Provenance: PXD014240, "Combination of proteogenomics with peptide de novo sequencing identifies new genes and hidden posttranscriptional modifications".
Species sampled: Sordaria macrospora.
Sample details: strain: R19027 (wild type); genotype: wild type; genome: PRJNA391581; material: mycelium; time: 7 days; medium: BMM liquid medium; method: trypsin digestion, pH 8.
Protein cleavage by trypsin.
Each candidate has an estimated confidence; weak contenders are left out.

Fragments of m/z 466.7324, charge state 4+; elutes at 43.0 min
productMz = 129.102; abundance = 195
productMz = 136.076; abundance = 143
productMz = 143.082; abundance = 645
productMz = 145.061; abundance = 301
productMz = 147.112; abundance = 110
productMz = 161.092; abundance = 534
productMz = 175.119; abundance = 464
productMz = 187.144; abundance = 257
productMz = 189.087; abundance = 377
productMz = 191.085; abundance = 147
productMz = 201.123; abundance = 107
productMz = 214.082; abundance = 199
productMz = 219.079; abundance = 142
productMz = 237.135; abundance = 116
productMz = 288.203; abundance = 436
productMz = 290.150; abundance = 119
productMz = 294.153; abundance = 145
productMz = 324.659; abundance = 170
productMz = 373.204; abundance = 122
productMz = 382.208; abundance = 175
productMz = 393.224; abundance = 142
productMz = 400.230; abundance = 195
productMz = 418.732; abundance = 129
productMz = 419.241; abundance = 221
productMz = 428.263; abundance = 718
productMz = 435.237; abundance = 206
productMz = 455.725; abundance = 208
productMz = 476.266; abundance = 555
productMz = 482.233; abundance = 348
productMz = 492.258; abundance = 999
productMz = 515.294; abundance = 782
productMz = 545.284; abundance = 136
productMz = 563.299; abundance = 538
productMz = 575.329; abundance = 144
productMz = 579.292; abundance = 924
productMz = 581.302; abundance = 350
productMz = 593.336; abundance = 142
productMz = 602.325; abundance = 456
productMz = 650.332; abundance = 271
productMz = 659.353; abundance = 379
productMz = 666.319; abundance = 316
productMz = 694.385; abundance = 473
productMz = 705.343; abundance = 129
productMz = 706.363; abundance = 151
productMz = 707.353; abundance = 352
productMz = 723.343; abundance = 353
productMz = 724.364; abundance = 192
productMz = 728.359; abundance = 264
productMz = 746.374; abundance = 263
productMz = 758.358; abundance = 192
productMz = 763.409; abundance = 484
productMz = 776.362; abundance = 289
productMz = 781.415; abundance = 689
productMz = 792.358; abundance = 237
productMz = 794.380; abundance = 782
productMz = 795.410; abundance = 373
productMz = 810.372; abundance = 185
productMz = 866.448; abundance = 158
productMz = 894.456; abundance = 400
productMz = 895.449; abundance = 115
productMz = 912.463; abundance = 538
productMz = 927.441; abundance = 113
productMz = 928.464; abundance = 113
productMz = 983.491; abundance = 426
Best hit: STGVHVLSMAASGSSGM[+15.9949]LR
Confidence in the match: 85%
Other candidates: STGVHVLSM[+15.9949]AASGSSGMLR 10%
Precursor mass error: +1.4 ppm
Explained intensity: 68%
Cleavages seen: 15 of 18
From protein: Fruit body lectin homologue (tap1, Q50IV4)
Location: 37-55
Interpreted peaks (best match):
  143.082 internal-AA
  145.061 internal-SG
  161.092 a2
  175.119 y1
  189.087 b2
  191.085 internal-SM-CO
  201.123 internal-LS
  219.079 internal-SM
  237.135 internal-VH
  288.203 y2
  290.150 y5 2+
  294.153 internal-GVH
  324.659 y6-H2O 2+
  382.208 b8-H2O 2+
  393.224 internal-GVHV
  428.263 y4-CH4SO
  435.237 y3
  482.233 b5
  492.258 y4
  515.294 y5-CH4SO
  563.299 b6-H2O
  579.292 y5
  581.302 b6
  602.325 y6-CH4SO
  666.319 y6
  694.385 b7
  705.343 y7-H2O
  723.343 y7
  746.374 y8-CH4SO
  763.409 b8-H2O
  781.415 b8
  792.358 y8-H2O
  810.372 y8
  894.456 b9-H2O
  912.463 b9
  983.491 b10